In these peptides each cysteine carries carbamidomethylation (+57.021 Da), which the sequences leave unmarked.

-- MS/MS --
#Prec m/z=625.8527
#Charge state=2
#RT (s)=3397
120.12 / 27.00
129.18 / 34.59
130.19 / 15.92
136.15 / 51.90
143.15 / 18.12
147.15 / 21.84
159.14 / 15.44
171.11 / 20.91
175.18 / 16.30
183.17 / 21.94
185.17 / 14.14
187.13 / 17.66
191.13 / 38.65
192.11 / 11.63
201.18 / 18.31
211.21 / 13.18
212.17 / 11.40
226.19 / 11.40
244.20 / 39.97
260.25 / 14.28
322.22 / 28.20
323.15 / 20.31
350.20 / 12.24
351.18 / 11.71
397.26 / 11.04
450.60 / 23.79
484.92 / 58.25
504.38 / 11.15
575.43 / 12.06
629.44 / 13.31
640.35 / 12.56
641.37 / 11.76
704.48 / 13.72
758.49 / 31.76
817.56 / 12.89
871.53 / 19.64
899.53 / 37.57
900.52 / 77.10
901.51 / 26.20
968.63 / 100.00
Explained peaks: 244.20 (y2); 504.38 (y4); 704.48 (y6); 817.56 (y7); 175.18 (b2); 129.18 (y1-H2O); 226.19 (y2-H2O); 871.53 (y8-NH3); 147.15 (y1 or a2); 120.12 (immonium F)
Interpretation: SSSTALSIFIPK
Certainty: strong, 90%
Could also be: -
PTMs: none; Calculated monoisotopic mass: 1249.6918 Da; Intensity explained: 21%; Precursor neutral mass: 1249.691 Da; Order not fixed by the main ion series: S3-A5, S7-I8, F9-I10, P11-K12

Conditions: The sample derives from Exaiptasia diaphana. Recorded for this sample: material: host tissue fraction (symbionts removed). Digestion of the proteins employed trypsin. The instrument in this experiment was Orbitrap Fusion Lumos; ions were fragmented by HCD. MS2 resolution: low (0.5 m/z tolerance).